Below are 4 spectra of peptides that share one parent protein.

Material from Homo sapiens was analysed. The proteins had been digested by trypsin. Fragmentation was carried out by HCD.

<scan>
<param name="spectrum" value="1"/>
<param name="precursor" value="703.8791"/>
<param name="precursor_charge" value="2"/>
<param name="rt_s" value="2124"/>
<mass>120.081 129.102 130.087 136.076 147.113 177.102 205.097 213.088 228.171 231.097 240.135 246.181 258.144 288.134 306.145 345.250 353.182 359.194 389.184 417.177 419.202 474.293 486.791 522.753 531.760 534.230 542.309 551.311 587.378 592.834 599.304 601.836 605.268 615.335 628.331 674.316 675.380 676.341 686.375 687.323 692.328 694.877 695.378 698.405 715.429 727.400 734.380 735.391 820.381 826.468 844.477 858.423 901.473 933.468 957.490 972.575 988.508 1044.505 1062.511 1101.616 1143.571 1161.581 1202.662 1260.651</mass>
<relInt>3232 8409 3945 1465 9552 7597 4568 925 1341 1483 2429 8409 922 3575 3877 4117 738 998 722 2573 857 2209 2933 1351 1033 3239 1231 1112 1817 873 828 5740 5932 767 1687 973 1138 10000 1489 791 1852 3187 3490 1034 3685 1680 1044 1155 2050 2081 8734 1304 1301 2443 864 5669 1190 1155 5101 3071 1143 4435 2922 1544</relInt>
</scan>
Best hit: GFTQ(deam)KEQLEVVK [confident, 99%]
Assignments: {"147.113": "y1", "844.477": "y7", "129.102": "y1-H2O", "246.181": "y2", "177.102": "a2", "601.836": "y10++", "972.575": "y8", "1062.511": "b9", "205.097": "b2", "1161.581": "b10", "345.250": "y3", "130.087": "y1-NH3", "306.145": "b3", "715.429": "y6", "288.134": "b3-H2O", "695.378": "precursor-H2O++ isotope", "120.081": "immonium F", "694.877": "precursor-H2O++", "1101.616": "y9", "486.791": "y8++", "1202.662": "y10", "417.177": "b4-H2O", "933.468": "b8", "474.293": "y4", "826.468": "y7-H2O", "820.381": "b7", "692.328": "b6", "587.378": "y5", "1260.651": "b11", "231.097": "int TQ(deam)", "522.753": "b9-H2O++", "228.171": "y2-H2O", "542.309": "y9-H2O++", "1044.505": "b9-H2O", "1143.571": "b10-H2O", "551.311": "y9++", "698.405": "y6-NH3", "531.760": "b9++", "359.194": "int TQ(deam)K", "674.316": "b6-H2O", "213.088": "int TQ(deam)-H2O", "258.144": "int Q(deam)K", "592.834": "y10-H2O++"}

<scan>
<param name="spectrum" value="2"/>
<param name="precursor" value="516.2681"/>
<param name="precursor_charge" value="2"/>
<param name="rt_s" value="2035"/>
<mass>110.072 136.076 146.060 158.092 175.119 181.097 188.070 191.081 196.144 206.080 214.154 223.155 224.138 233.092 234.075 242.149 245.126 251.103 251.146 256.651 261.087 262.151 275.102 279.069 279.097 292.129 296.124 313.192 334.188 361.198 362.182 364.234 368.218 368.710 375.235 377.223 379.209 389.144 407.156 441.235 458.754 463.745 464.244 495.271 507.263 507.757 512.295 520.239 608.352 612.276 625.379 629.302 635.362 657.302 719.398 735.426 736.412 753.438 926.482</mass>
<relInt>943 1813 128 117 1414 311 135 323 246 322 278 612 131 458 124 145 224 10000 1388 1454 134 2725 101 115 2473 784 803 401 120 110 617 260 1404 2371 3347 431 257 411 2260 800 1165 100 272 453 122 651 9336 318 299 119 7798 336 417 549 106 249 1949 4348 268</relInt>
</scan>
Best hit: DYQLHISR [confident, 99%]
Assignments: {"251.103": "a2", "512.295": "y4", "625.379": "y5", "753.438": "y6", "375.235": "y3", "262.151": "y2", "279.097": "b2", "368.710": "y6-NH3++", "407.156": "b3", "736.412": "y6-NH3", "136.076": "immonium Y", "256.651": "y4++", "175.119": "y1", "368.218": "y6-H2O++", "458.754": "y7++", "110.072": "immonium H", "292.129": "int YQ", "507.757": "precursor-NH3++", "657.302": "b5", "495.271": "y4-NH3", "377.223": "y6++", "389.144": "b3-H2O", "313.192": "y5++", "629.302": "a5", "520.239": "b4", "608.352": "y5-NH3", "214.154": "int QL-CO", "364.234": "int LHI", "379.209": "int QLH", "735.426": "y6-H2O", "245.126": "y2-NH3", "242.149": "int QL", "261.087": "b2-H2O", "507.263": "precursor-H2O++", "158.092": "y1-NH3"}

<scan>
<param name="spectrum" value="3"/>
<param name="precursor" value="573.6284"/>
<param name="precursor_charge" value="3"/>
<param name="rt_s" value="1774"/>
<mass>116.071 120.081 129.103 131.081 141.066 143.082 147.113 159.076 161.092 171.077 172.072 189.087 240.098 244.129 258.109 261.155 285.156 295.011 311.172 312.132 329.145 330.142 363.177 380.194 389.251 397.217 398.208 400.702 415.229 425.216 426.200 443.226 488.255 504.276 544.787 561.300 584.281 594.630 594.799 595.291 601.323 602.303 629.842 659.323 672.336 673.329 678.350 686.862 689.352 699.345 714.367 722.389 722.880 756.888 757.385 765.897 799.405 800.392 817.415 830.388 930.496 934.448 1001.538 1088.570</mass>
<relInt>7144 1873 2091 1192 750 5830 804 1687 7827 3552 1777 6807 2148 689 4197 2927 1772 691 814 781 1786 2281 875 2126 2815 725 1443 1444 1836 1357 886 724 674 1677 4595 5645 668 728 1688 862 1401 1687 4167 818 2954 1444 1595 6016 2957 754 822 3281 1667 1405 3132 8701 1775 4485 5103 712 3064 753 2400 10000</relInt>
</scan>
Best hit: STSANGISAIQQGDKNK [confident, 99%]
Assignments: {"1088.570": "y10", "765.897": "y15++", "161.092": "a2", "189.087": "b2", "686.862": "y13++", "561.300": "y5", "817.415": "y7", "544.787": "y10++", "800.392": "y7-NH3", "258.109": "b3-H2O", "629.842": "y12++", "171.077": "b2-H2O", "722.389": "y14++", "757.385": "y15-NH3++", "930.496": "y8", "689.352": "y6", "672.336": "y6-NH3", "261.155": "y2", "389.251": "y3", "1001.538": "y9", "330.142": "int SANG", "129.103": "y1-H2O", "329.145": "b4-H2O", "172.072": "int NG", "799.405": "y7-H2O", "285.156": "int NGI", "159.076": "int SA", "504.276": "y4", "678.350": "y13-NH3++", "400.702": "y7-NH3++", "756.888": "y15-H2O++", "601.323": "y11++", "131.081": "y2++", "147.113": "y1", "141.066": "int SA-H2O", "244.129": "y2-NH3"}

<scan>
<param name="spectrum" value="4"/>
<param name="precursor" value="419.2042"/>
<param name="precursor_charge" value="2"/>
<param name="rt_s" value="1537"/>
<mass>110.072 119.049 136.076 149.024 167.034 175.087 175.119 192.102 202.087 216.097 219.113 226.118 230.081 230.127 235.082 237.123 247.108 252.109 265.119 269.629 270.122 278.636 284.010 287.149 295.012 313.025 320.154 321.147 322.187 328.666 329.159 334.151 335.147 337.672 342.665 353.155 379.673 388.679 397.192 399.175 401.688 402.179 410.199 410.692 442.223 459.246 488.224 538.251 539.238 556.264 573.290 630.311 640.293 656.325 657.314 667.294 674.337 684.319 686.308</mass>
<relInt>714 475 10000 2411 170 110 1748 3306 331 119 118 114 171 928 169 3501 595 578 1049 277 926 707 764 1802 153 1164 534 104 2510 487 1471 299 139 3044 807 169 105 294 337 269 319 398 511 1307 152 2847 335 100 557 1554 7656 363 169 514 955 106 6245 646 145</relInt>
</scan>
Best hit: YTNHFR [confident, 99%]
Assignments: {"136.076": "immonium Y", "573.290": "y4", "674.337": "y5", "237.123": "a2", "337.672": "y5++", "459.246": "y3", "322.187": "y2", "287.149": "y4++", "175.119": "y1", "556.264": "y4-NH3", "329.159": "y5-NH3++", "410.692": "precursor-NH3++", "265.119": "b2", "657.314": "y5-NH3", "110.072": "immonium H", "278.636": "y4-NH3++", "247.108": "b2-H2O", "252.109": "int NH", "656.325": "y5-H2O", "410.199": "precursor-H2O++", "328.666": "y5-H2O++", "399.175": "int NHF", "353.155": "int TNH", "442.223": "y3-NH3", "335.147": "int TNH-H2O", "216.097": "int TN"}

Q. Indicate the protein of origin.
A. Fanconi anemia group M protein (FANCM, Q8IYD8).